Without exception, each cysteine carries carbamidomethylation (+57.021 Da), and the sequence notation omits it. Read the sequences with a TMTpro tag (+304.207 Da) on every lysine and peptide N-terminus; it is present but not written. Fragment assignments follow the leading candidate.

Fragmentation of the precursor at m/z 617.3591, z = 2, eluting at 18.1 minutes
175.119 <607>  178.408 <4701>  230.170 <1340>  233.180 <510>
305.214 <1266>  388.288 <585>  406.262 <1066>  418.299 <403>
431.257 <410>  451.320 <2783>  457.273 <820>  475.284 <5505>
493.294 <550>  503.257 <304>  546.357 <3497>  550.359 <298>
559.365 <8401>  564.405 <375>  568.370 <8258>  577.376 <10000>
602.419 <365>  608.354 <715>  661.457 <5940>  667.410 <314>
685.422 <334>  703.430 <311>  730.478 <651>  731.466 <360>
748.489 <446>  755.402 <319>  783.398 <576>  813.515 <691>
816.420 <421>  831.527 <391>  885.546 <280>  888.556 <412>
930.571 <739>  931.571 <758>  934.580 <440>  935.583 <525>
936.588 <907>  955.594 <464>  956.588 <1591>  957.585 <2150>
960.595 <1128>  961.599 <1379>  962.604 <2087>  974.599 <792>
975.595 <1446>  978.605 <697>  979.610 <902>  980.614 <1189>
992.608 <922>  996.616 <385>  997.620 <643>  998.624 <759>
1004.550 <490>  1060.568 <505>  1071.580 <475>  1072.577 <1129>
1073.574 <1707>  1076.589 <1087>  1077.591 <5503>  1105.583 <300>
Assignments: {"175.119": "y_1 +R", "503.257": "y_4 +AQE", "816.420": "y_7 +LAE", "418.299": "b_1 +L", "602.419": "b_3 +LA", "731.466": "b_4 +E", "608.354": "parent-H2O 2+", "305.214": "cleaved tag"}
ID: LLAEAQER
Posterior probability: 90%
Explained intensity: 5%
Protein match: E3 ubiquitin-protein ligase TRIM41 (TRIM41, Q8WV44)
Taxon: Homo sapiens
Order not fixed by the main ion series: L2-A3, A5-E7

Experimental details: The analysed material came from Homo sapiens. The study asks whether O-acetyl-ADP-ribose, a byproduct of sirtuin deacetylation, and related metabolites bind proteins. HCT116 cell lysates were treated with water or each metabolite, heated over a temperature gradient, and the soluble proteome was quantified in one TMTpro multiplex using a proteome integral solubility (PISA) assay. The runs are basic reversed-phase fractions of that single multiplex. Conditions of this sample: strain: HCT116; material: cell lysate; extract: soluble fraction after 48-58 °C heat gradient; multiplexed treatments: water control, O-acetyl-ADP-ribose, ADP-ribose, nicotinamide, NAD, AMP (1 mM each). Proteins were proteolysed with trypsin. Mass spectrometer: Orbitrap Fusion Lumos. Fragmentation method: HCD.